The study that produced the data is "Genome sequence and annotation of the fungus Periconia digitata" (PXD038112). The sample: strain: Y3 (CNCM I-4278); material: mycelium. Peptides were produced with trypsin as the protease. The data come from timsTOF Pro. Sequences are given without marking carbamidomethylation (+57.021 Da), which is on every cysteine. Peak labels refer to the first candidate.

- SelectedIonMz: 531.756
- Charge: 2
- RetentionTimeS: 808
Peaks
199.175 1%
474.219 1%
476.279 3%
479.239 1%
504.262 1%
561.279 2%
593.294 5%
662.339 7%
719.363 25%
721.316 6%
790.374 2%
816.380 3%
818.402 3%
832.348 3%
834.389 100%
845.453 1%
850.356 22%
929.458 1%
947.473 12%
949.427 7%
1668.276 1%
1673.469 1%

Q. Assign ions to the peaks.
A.
504.262: y4
561.279: y5 +G
721.316: y6 +C
850.356: y7 +E
949.427: y8 +V
832.348: y7-H2O

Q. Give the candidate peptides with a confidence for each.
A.
1. LVECGLDEK (confident)

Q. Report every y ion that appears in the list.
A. y4, y5, y6, y7 and y8.

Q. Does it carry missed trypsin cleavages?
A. None present.

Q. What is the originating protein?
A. Branched-chain-amino-acid aminotransferase (PDIGIT_LOCUS986, A0A9W4U0V8), residues 379 to 387.